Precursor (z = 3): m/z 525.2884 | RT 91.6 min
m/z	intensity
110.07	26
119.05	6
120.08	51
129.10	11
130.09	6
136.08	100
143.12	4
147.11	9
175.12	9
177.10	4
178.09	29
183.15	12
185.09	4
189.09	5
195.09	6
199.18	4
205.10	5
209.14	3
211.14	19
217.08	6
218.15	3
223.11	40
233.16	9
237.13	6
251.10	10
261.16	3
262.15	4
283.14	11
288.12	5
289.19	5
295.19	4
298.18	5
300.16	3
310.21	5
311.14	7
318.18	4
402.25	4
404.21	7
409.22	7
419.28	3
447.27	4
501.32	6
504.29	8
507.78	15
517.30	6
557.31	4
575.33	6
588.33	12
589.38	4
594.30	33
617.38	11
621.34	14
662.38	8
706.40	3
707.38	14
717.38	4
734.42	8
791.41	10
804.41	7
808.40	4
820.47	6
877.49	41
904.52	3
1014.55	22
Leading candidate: YSPLVHGLIGQFSR
Match confidence: 99%
Alternative assignments: none in contention
Elemental formula: C73H112N20O19 | Mass error: +1.3 ppm | Explained intensity: 66% | Bond coverage: 10 of 13 | Protein's organism: Dicentrarchus labrax | Precursor neutral mass: 1572.843 Da | Residues the ladder does not order: Y1-S2, P3-L4, G10-Q11
Interpreted peaks: 110.07 immonium H, 120.08 immonium F, 136.08 immonium Y, 175.12 y1, 183.15 PL-CO internal, 185.09 SP internal, 195.09 HG internal, 209.14 VH-CO internal, 211.14 PL internal, 223.11 a2, 237.13 VH internal, 251.10 b2, 262.15 y2, 298.18 SPL internal, 310.21 PLV internal, 409.22 y3, 447.27 PLVH internal, 504.29 PLVHG internal, 507.78 y9^2, 557.31 y10^2, 594.30 y5, 617.38 PLVHGL internal, 662.38 y12^2, 707.38 y6, 820.47 y7, 877.49 y8, 1014.55 y9
Further peaks fit a co-eluting peptide: FYVADTASEALDAAK (3+, m/z 524.59): 147.11 y1, 218.15 y2, 289.19 y3, 311.14 b2, 404.21 y4, 517.30 y5, 588.33 y6, 717.38 y7, 804.41 y8

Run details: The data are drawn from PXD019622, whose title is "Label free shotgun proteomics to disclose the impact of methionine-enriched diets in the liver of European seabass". The analysed material came from Dicentrarchus labrax. Sample details: material: liver; time: 85 days of feeding. The enzyme used for digestion was trypsin. Spectra from Q Exactive.